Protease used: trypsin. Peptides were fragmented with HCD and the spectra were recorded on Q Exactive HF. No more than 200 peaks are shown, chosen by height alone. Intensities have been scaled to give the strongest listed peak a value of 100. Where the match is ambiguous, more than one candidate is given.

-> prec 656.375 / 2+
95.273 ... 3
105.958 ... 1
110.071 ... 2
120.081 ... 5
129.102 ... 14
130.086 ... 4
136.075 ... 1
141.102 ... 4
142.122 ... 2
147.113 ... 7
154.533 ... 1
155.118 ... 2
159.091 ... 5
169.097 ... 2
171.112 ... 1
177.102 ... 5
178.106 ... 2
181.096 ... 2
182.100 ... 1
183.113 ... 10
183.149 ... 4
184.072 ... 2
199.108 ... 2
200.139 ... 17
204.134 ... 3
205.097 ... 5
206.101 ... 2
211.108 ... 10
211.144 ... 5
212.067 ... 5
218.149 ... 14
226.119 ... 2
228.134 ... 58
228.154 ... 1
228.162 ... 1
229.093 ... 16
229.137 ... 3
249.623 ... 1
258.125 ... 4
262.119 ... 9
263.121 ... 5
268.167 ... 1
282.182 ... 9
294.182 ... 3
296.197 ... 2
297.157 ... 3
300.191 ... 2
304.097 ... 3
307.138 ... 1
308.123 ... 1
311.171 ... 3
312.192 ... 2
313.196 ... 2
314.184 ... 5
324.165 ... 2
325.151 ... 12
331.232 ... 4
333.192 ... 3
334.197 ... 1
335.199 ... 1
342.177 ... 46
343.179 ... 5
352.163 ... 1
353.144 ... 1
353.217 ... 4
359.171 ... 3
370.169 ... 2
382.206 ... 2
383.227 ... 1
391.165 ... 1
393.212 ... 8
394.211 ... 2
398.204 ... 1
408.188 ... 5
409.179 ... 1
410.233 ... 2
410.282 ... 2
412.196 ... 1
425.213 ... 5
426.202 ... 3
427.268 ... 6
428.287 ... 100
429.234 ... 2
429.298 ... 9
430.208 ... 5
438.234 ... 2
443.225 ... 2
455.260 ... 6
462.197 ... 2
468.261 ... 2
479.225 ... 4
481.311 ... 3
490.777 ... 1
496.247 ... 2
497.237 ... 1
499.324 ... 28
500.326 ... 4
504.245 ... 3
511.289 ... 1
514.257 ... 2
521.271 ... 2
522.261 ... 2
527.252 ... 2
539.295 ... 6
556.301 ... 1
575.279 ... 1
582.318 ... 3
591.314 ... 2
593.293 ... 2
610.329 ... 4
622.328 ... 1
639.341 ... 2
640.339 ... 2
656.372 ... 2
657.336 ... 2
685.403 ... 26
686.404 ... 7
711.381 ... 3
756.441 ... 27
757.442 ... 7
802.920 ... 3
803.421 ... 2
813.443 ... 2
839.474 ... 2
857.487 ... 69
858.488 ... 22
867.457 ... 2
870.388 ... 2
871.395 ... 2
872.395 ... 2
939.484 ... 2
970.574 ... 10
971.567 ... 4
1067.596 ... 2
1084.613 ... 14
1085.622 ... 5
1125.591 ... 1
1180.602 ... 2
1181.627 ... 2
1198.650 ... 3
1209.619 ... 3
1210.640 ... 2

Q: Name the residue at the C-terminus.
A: Lysine (K).

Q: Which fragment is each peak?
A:
mz,ion
129.102,y1-H2O
130.086,y1-NH3
141.102,int. AP-CO
147.113,y1
159.091,imm W
169.097,int. AP
183.149,int. PL-CO
200.139,a2
211.108,b2-NH3
211.144,int. PL
218.149,y2
228.134,b2
229.093,int. NN
258.125,int. AW
282.182,int. APL
314.184,a3
324.165,b3-H2O
325.151,b3-NH3
331.232,y3
342.177,b3
343.179,b3 isotope
353.217,int. APLA
359.171,int. TAW
427.268,a4
428.287,y4
430.208,int. TAWA
438.234,b4-NH3
443.225,int. NNLT
455.260,b4
468.261,int. WAPL
499.324,y5
500.326,y5 isotope
591.314,y11-NH3^2+
656.372,p^2+
685.403,y6
686.404,y6 isotope
756.441,y7
757.442,y7 isotope
839.474,y8-H2O
857.487,y8
858.488,y8 isotope
970.574,y9
1067.596,y10-NH3
1084.613,y10
1085.622,y10 isotope
1181.627,y11-NH3
1198.650,y11

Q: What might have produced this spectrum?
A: INNLTAWAPLAK
Estimated confidence: 99%

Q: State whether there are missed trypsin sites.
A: The peptide contains none.

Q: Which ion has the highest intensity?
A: The signal at m/z 428.287 corresponds to y4, namely the last 4 residues (PLAK), charge 1+.

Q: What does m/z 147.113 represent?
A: The peak at m/z 147.113 is assigned to y1, which represents the last residue (K), charge 1+.